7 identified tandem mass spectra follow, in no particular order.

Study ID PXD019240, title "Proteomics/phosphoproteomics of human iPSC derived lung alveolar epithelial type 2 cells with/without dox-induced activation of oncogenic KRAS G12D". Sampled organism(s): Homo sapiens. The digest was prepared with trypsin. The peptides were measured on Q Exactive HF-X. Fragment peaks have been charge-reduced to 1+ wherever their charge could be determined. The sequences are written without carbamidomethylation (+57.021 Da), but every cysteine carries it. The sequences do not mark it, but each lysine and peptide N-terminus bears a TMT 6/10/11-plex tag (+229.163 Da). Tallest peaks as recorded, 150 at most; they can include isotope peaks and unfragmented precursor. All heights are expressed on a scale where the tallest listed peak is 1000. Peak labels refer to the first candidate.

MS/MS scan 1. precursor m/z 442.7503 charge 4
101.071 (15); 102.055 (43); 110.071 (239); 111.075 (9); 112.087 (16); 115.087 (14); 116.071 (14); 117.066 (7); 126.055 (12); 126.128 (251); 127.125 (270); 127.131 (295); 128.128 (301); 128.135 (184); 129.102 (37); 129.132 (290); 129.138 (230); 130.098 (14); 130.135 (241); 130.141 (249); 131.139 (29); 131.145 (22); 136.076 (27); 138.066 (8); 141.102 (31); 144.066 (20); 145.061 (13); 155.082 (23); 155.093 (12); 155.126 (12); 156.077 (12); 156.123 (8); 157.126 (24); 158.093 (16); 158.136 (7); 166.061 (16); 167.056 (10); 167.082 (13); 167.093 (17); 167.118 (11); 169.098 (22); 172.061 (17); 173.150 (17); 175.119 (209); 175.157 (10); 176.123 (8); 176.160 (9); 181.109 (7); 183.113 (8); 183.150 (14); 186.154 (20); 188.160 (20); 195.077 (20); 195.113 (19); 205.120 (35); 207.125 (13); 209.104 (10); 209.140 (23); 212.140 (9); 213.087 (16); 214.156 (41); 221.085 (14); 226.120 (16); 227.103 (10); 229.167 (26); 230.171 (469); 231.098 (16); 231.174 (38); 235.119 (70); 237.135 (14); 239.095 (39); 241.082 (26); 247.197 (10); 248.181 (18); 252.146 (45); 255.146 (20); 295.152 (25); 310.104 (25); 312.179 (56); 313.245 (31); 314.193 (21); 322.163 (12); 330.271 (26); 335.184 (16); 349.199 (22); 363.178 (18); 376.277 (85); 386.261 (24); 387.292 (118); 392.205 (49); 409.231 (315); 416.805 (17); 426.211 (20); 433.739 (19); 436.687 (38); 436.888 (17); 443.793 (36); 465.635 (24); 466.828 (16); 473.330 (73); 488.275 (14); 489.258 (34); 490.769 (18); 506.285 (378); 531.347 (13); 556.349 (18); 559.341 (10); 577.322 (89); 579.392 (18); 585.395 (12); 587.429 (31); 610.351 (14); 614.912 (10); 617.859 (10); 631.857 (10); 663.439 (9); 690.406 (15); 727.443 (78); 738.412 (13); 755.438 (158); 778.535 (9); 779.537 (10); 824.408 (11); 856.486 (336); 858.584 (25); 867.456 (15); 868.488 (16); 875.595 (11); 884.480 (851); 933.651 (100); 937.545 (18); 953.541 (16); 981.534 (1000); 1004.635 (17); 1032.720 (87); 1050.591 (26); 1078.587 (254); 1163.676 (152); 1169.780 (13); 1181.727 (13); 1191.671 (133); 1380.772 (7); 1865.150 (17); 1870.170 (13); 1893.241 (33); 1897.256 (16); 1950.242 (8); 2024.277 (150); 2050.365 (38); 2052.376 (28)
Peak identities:
y1 +R 175.119
y2 +H 312.179
y3 +P 409.231
y3++ 205.120
y4 +P 506.285
y5 +A 577.322
y6 +L 690.406
b4++ 314.193
b5 +Q 755.438
b6 +E 884.480
b7 +P 981.534
b8 +P 1078.587
b9 +L 1191.671
b10++ +A 631.857
y1-NH3 158.093
y2-NH3 295.152
y3-NH3 392.205
y4-H2O 488.275
y4-NH3 489.258
b4-NH3 610.351
b5-NH3 738.412
b6-NH3 867.456
b6-H2O++ 433.739
a5 727.443
a6 856.486
a7 953.541
a8 1050.591
a9 1163.676
int. AP-CO 141.102
int. PP-CO 167.118
int. AP 169.098
int. PP 195.113
int. PH-CO 207.125
int. EP 227.103
int. PH 235.119
Imm-Q 101.071
Imm-E 102.055
Imm-H 110.071
Imm-R-NH3 112.087
whole tag 230.171
tag reporter 126.128
tag reporter 127.125
tag reporter 127.131
tag reporter 128.128
tag reporter 128.135
tag reporter 129.132
tag reporter 129.138
tag reporter 130.135
tag reporter 130.141
tag reporter 131.139
tag reporter 131.145
Imm-H M+1 111.075
y1 M+1 176.123
whole tag M+1 231.174
Best hit: GRPSQEPPLAPPHR
Confidence: very strong
Mass error: -1.2 ppm | Species: Homo sapiens | Stretches of unproven order: G1-S4

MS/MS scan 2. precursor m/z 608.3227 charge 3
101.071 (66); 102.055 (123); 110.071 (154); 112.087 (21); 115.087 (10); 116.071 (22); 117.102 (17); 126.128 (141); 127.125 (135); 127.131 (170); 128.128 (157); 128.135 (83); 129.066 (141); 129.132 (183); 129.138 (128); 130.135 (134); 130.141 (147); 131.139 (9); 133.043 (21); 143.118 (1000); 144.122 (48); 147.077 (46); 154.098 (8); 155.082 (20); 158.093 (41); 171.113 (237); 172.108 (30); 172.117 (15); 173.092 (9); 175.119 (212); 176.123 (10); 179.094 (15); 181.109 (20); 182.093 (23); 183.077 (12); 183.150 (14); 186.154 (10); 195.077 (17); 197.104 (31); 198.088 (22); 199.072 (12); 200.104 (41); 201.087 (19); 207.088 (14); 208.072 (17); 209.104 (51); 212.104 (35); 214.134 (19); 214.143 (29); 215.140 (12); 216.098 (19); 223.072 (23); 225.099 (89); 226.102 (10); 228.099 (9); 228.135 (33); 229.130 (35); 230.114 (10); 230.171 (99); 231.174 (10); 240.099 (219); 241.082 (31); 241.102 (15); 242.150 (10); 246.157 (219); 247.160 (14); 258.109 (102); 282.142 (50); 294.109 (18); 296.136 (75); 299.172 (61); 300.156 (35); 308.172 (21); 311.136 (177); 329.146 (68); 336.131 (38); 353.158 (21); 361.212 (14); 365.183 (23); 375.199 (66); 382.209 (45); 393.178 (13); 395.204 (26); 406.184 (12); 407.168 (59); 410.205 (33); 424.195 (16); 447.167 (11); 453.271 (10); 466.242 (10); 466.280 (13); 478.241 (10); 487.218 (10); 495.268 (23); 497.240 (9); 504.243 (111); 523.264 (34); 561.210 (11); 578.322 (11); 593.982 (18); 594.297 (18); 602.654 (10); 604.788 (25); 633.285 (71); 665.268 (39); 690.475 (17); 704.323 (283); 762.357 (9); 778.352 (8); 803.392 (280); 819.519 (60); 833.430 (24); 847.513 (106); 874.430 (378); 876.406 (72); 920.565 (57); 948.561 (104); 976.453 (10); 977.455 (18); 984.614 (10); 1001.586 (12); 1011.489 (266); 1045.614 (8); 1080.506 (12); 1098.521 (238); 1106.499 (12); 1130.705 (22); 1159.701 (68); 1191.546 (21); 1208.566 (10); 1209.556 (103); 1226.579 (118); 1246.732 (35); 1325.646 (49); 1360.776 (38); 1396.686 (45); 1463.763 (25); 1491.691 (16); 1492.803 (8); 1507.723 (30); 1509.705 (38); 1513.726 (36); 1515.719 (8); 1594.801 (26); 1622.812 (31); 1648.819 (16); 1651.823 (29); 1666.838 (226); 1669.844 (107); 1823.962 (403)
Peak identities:
y1 +R 175.119
y5 665.268
y6 +L 778.352
y8 +TP 976.453
b1 +M 361.212
b3 +KE 847.513
b4 +T 948.561
b5 +P 1045.614
y1-NH3 158.093
y3-NH3 447.167
y4-NH3 561.210
a2 690.475
a3 819.519
a4 920.565
prec-NH3+++ 602.654
Imm-E 102.055
Imm-R-NH3 112.087
Imm-C(cam) 133.043
whole tag 230.171
tag reporter 126.128
tag reporter 127.125
tag reporter 127.131
tag reporter 128.128
tag reporter 128.135
tag reporter 129.132
tag reporter 129.138
tag reporter 130.135
tag reporter 130.141
tag reporter 131.139
y1 M+1 176.123
whole tag M+1 231.174
Best hit: MKETPLSNCER
Confidence: strong
Mass error: -1.1 ppm | Species: Homo sapiens | Stretches of unproven order: K2-E3, S7-E10

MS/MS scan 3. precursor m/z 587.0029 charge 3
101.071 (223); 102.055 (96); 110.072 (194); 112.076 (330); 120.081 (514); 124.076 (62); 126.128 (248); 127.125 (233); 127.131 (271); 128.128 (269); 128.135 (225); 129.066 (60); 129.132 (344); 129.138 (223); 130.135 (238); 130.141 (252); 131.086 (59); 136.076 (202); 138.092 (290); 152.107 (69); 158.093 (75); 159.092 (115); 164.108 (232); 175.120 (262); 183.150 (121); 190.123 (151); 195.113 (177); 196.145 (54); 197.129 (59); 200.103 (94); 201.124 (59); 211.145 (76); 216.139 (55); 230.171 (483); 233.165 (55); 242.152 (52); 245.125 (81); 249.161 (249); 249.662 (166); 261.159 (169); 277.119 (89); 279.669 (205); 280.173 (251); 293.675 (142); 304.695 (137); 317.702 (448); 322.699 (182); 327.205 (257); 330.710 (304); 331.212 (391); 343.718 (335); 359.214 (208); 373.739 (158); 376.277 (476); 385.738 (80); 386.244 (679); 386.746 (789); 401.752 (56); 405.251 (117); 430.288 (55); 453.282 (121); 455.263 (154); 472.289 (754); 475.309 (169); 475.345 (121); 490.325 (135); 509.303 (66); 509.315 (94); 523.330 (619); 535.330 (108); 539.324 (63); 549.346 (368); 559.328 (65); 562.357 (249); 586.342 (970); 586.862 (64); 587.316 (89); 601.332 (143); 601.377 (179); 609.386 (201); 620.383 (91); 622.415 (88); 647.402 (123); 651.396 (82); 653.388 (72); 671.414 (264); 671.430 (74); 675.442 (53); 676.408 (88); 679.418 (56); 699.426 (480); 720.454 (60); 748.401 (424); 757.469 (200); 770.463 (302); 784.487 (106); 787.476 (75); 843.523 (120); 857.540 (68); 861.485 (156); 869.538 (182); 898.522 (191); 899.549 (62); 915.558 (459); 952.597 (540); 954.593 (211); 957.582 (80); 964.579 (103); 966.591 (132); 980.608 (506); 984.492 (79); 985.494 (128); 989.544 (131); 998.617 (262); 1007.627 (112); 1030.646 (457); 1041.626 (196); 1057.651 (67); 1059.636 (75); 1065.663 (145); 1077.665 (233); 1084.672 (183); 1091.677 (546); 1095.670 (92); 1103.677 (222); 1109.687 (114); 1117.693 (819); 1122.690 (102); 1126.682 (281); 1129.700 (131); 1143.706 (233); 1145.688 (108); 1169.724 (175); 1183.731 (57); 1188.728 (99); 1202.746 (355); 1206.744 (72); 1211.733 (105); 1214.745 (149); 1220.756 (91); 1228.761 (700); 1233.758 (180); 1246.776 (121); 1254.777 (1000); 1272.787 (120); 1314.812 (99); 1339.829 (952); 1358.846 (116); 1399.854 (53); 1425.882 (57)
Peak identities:
y1 +R 175.120
y4 +PLS 472.289
y5 +E 601.332
y6 +F 748.401
y7 +I 861.485
y8 +Q 989.544
b1 +E 359.214
b4 +VQL 699.426
b5 +A 770.463
b6 +Q 898.522
y1-NH3 158.093
y2-NH3 245.125
y4-NH3 455.263
a2 430.288
a4 671.430
Imm-Q 101.071
Imm-E 102.055
Imm-F 120.081
whole tag 230.171
tag reporter 126.128
tag reporter 127.125
tag reporter 127.131
tag reporter 128.128
tag reporter 128.135
tag reporter 129.132
tag reporter 129.138
tag reporter 130.135
tag reporter 130.141
Best hit: EVQLAQIFEPLSR
Confidence: very strong
Mass error: -0.6 ppm | Species: Homo sapiens | Stretches of unproven order: V2-L4, P10-S12

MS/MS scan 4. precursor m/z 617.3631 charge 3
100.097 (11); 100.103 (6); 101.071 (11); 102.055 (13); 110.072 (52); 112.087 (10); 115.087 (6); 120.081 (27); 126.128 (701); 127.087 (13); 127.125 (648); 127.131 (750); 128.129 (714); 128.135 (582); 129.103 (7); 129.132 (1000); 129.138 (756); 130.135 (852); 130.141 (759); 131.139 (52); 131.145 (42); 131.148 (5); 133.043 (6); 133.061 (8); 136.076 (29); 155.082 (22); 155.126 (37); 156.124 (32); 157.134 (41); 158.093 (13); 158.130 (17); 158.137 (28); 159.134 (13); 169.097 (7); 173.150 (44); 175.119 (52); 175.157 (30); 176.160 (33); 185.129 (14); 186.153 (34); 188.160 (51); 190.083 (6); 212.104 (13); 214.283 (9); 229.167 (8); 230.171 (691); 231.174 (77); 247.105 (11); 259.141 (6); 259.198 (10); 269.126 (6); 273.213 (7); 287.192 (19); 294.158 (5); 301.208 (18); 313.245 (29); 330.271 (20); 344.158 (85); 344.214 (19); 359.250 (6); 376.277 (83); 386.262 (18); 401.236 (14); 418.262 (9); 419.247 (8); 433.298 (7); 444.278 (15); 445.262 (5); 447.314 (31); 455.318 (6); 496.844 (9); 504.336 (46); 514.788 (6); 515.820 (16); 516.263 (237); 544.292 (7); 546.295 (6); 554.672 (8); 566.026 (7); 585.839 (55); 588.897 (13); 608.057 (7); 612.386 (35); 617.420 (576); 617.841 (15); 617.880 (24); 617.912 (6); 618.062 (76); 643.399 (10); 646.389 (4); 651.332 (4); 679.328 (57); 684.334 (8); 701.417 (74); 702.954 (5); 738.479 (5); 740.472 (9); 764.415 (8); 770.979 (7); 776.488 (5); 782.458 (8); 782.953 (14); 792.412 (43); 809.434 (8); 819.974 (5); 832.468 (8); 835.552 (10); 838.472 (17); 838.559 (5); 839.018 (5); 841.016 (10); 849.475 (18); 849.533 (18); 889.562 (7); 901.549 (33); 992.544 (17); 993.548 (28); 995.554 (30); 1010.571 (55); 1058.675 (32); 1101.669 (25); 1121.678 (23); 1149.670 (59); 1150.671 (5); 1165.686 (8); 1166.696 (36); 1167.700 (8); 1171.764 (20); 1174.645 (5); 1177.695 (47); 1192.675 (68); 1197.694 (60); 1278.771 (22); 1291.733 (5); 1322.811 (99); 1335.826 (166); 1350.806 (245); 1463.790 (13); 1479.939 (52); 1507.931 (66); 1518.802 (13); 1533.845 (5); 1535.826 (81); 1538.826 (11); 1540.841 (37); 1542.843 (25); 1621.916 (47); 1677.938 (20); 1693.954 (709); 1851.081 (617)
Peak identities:
y2 +GG 133.061
y3 +G 190.083
y4 +G 247.105
y5 +P 344.158
y6 +K 701.417
y7 +K 1058.675
y8 +L 1171.764
y12++ 782.458
b1 +G 287.192
b2 +G 344.214
b3 +G 401.236
b4 +D 516.263
b5 +Y 679.328
b6 +L 792.412
b7 +K 1149.670
a1 259.198
a5 651.332
a6 764.415
a7 1121.678
Imm-Y 136.076
whole tag 230.171
tag reporter 126.128
tag reporter 127.125
tag reporter 127.131
tag reporter 128.129
tag reporter 128.135
tag reporter 129.132
tag reporter 129.138
tag reporter 130.135
tag reporter 130.141
tag reporter 131.139
tag reporter 131.145
tag reporter 131.148
whole tag M+1 231.174
y12++ M+1 782.953
b7 M+1 1150.671
Best hit: GGGDYLKKPGGGG
Confidence: strong
Mass error: +0.5 ppm | Species: Homo sapiens | Stretches of unproven order: none

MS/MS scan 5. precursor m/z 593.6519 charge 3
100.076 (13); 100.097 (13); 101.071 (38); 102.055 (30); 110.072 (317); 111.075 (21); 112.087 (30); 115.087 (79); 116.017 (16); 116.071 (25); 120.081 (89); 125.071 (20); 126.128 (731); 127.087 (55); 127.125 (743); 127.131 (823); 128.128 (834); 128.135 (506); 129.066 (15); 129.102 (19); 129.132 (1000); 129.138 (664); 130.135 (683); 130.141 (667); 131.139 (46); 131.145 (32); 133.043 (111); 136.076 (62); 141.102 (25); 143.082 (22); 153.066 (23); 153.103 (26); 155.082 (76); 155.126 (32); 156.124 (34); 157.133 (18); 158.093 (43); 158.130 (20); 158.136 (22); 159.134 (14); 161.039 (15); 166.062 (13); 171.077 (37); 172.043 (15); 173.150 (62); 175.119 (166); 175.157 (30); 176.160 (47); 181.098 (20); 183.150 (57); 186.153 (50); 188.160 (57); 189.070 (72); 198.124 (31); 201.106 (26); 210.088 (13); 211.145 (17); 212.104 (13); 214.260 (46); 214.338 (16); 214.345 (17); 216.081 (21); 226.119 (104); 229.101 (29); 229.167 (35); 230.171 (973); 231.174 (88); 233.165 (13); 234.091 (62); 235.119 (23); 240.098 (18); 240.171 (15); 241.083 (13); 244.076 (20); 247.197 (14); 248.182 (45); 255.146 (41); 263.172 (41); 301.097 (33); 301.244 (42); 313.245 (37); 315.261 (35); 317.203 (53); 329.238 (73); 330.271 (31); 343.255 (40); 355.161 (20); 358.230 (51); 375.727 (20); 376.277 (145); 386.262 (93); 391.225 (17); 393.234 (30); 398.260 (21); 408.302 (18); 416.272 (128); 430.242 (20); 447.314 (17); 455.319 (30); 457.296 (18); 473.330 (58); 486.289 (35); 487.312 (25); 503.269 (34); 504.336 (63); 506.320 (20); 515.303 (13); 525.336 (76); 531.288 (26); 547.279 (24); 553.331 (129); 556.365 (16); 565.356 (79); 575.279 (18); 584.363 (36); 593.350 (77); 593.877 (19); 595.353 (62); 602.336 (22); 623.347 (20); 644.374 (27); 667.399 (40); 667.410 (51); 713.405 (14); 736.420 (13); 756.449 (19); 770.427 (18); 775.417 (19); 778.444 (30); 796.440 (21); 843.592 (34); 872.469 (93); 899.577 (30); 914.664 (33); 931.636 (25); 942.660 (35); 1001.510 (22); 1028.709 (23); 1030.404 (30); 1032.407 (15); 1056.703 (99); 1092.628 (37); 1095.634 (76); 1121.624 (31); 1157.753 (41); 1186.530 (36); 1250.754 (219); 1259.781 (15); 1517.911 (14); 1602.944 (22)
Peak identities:
y1 +R 175.119
y4 +ASP 430.242
y5 +T 531.288
y6 +L 644.374
y7 +M 775.417
y8 +P 872.469
y9 +E 1001.510
b1 +V 329.238
b2 +S 416.272
b3 +H 553.331
b5 +PQ 778.444
y1-NH3 158.093
y2-NH3 255.146
b2-H2O 398.260
a1 301.244
a3 525.336
int. PQE 355.161
Imm-Q 101.071
Imm-E 102.055
Imm-H 110.072
Imm-R-NH3 112.087
whole tag 230.171
tag reporter 126.128
tag reporter 127.125
tag reporter 127.131
tag reporter 128.128
tag reporter 128.135
tag reporter 129.132
tag reporter 129.138
tag reporter 130.135
tag reporter 130.141
tag reporter 131.139
tag reporter 131.145
Imm-H M+1 111.075
whole tag M+1 231.174
Best hit: VSHPQEPMLTASPR
Confidence: very strong
Mass error: -0.5 ppm | Species: Homo sapiens | Stretches of unproven order: P4-Q5, A11-P13

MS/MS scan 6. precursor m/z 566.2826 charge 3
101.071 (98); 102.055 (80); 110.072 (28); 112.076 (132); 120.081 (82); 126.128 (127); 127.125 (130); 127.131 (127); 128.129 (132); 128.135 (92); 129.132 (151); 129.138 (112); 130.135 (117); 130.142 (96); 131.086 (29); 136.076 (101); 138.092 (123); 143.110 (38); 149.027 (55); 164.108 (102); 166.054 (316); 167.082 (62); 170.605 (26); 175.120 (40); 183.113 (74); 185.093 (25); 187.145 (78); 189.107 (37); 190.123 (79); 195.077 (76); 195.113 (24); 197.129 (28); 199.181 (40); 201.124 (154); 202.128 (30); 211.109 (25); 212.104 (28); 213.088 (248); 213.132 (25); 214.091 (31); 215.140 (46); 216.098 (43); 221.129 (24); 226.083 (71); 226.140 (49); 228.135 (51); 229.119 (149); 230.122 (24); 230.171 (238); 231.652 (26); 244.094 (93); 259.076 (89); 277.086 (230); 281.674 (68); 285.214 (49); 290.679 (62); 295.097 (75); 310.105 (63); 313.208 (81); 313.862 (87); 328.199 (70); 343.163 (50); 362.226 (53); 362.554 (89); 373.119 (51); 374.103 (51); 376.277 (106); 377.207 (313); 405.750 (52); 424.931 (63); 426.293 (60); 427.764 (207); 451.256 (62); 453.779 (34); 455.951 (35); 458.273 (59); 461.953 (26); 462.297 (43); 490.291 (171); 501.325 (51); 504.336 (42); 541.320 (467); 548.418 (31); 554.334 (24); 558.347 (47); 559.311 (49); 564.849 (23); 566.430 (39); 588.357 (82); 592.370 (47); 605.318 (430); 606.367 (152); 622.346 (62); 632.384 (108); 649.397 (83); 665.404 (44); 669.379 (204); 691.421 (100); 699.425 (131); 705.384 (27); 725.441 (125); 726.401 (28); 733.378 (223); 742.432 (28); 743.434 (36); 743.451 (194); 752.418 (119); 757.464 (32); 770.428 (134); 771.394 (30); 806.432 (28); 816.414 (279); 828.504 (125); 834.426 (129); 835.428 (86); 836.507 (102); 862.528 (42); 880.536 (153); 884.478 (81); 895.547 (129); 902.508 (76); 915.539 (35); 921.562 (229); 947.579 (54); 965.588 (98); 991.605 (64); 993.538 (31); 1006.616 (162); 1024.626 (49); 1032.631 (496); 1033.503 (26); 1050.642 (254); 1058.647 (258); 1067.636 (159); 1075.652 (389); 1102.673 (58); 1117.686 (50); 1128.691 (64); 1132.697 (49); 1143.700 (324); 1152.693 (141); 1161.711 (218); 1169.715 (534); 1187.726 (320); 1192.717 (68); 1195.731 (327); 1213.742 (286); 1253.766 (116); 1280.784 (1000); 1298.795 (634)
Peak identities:
y1 +M[+15.9949] 166.054
y2 +E 295.097
b1 +M[+15.9949] 377.207
b2 +L 490.291
b3 +D 605.318
b4 +Q 733.378
b5 +T 834.426
y2-H2O 277.086
b2-CH4SO 426.293
b3-CH4SO 541.320
b4-CH4SO 669.379
b5-CH4SO 770.428
b5-H2O 816.414
a2 462.297
a4 705.384
a5 806.432
Imm-Q 101.071
Imm-E 102.055
whole tag 230.171
tag reporter 126.128
tag reporter 127.125
tag reporter 127.131
tag reporter 128.129
tag reporter 128.135
tag reporter 129.132
tag reporter 129.138
tag reporter 130.135
tag reporter 130.142
b5 M+1 835.428
Best hit: M[+15.9949]LDQTLLDLNEM[+15.9949]
Confidence: strong
Mass error: -0.1 ppm | Species: Homo sapiens | Stretches of unproven order: L6-N10

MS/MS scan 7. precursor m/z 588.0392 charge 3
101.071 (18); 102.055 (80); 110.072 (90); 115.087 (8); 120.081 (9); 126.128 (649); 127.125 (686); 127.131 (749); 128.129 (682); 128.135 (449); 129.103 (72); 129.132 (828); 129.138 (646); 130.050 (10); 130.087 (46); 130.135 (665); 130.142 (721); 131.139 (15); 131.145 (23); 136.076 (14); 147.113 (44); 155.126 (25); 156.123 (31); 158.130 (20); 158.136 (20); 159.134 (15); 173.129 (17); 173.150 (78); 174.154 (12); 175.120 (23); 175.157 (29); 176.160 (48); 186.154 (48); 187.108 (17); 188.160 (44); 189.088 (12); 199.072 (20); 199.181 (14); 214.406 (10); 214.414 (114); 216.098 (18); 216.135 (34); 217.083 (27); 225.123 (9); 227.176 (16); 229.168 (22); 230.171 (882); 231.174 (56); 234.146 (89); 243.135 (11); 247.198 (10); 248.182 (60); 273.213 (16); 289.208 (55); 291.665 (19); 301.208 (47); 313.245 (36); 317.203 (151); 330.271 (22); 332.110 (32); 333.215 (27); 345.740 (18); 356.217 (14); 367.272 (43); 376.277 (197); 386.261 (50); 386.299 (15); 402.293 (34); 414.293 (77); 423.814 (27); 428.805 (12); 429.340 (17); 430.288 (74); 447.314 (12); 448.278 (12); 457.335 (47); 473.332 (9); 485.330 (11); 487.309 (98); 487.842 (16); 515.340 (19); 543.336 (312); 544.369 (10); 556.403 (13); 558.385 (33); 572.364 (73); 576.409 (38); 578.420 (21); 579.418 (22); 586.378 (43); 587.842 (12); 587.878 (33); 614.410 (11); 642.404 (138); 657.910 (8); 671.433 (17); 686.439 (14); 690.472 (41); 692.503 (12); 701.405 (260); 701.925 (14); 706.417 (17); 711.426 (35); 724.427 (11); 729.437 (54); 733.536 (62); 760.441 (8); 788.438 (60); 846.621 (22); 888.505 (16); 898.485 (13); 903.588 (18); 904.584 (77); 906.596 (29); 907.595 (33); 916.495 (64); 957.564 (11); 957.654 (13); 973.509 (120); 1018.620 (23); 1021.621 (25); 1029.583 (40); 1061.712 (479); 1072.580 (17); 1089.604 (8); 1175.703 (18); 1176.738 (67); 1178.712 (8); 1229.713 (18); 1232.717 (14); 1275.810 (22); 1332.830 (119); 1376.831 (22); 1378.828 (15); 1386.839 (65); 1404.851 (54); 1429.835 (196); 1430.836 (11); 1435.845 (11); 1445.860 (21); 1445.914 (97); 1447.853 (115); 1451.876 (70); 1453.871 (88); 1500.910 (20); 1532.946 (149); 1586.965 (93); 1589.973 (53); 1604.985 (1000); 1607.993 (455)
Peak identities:
y1 +K 376.277
y2 +K 733.536
y2++ 367.272
y3 +I 846.621
y3++ 423.814
y4++ +Q 487.842
y5 +S 1061.712
y6 +D 1176.738
y7 +V 1275.810
y8 +G 1332.830
y9 +L 1445.914
b1 +S 317.203
b2 +L 430.288
b3 +G 487.309
b4 +V 586.378
b5 +D 701.405
b6 +S 788.438
b7 +Q 916.495
b8 +I 1029.583
b9 +K 1386.839
y4-NH3 957.654
y8-H2O++ 657.910
b7-H2O 898.485
a1 289.208
a2 402.293
a4 558.385
a6 760.441
a7 888.505
int. SQIK 686.439
Imm-Q 101.071
whole tag 230.171
tag reporter 126.128
tag reporter 127.125
tag reporter 127.131
tag reporter 128.129
tag reporter 128.135
tag reporter 129.132
tag reporter 129.138
tag reporter 130.135
tag reporter 130.142
tag reporter 131.139
tag reporter 131.145
whole tag M+1 231.174
Best hit: SLGVDSQIKK
Confidence: very strong
Mass error: -0.6 ppm | Species: Homo sapiens | Stretches of unproven order: none